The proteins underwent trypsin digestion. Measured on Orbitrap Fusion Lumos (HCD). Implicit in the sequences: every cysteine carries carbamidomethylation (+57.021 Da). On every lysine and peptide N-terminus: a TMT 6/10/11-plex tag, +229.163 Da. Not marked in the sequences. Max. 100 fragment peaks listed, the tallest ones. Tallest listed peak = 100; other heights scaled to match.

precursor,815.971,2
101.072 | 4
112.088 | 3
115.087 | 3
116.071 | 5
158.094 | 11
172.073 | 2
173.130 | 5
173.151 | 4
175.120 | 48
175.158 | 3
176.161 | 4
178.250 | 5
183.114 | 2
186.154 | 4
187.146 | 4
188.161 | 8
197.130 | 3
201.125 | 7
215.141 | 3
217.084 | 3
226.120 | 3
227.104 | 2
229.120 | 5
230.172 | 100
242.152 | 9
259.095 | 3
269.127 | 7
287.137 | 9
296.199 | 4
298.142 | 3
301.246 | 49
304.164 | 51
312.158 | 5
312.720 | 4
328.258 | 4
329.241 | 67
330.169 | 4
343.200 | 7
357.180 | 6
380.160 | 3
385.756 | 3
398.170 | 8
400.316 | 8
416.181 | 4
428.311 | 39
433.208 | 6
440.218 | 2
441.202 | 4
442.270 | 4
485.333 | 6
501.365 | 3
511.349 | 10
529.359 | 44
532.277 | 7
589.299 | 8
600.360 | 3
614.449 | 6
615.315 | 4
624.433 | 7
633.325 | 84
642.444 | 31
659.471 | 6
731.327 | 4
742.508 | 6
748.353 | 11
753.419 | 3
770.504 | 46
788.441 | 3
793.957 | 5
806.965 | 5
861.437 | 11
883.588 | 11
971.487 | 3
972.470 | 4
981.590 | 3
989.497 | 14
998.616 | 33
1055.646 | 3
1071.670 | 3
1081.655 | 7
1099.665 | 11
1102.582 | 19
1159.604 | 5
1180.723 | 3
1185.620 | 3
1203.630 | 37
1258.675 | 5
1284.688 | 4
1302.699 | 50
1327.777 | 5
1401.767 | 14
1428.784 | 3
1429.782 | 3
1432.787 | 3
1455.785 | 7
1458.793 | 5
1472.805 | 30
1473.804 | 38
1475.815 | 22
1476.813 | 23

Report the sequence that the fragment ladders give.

The precursor's neutral mass is 1629.927 Da, given m/z 815.971 and charge 2+.

Here is the y series, read from the C-terminus and starting from water plus a proton (19.018):
y1 175.120: +156.102 = R
y2 304.164: +129.044 = E
y3 433.208: +129.044 = E
y4 532.277: +99.069 = V
y5 633.325: +101.048 = T
y6 748.353: +115.028 = D
y7 861.437: +113.084 = L/I
y8 989.497: +128.060 = Q
y9 1102.582: +113.085 = L/I
y10 1203.630: +101.048 = T
y11 1302.699: +99.069 = V
From: last y ion; to: whole peptide (MH+); difference: 328.24 = V with the terminal +229.16

b ladder, starting at 1.007 for a proton, read from the N-terminus:
b1 329.241: +328.234 = V with the terminal +229.16
b2 428.311: +99.070 = V
b3 529.359: +101.048 = T
b4 642.444: +113.085 = L/I
b5 770.504: +128.060 = Q
b6 883.588: +113.084 = L/I
b7 998.616: +115.028 = D
b8 1099.665: +101.049 = T
b10 1327.777: +228.112 = perhaps D + L/I, or E + V, or M + P (order unknown)
(MH+ - H2O) less the final b ion: 285.15 = perhaps E + R, or V + W (order unknown)

The matching sequence is VVTLQLDTVEER, which has a calculated mass of 1629.914 Da. The mass differences alone cannot distinguish L from I.

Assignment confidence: very strong, 99%
Matched peaks:
immonium Q 101.072
immonium R-NH3 112.088
y1-NH3 158.094
VT-CO internal 173.130
y1 175.120
VT-H2O internal 183.114
TL-CO internal 187.146
TL-H2O internal 197.130
VT internal 201.125
TL internal 215.141
DT internal 217.084
LD internal 229.120
tag ion 230.172
LQ internal 242.152
EE internal 259.095
y2-NH3 287.137
a1 301.246
y2 304.164
LDT-H2O internal 312.158
b1 329.241
LDT internal 330.169
TLQ internal 343.200
QLD internal 357.180
a2 400.316
y3-NH3 416.181
b2 428.311
y3 433.208
VTLQ internal 442.270
a3 501.365
b3-H2O 511.349
b3 529.359
y4 532.277
a4 614.449
y5-H2O 615.315
b4-H2O 624.433
y5 633.325
b4 642.444
y6-NH3 731.327
a5 742.508
y6 748.353
b5 770.504
precursor-H2O²⁺ 806.965
y7 861.437
b6 883.588
y8-H2O 971.487
y8-NH3 972.470
b7-NH3 981.590
y8 989.497
b7 998.616
a8 1071.670
b8-H2O 1081.655
b8 1099.665
y9 1102.582
b9-H2O 1180.723
y10-H2O 1185.620
y10 1203.630
y11-H2O 1284.688
y11 1302.699
b10 1327.777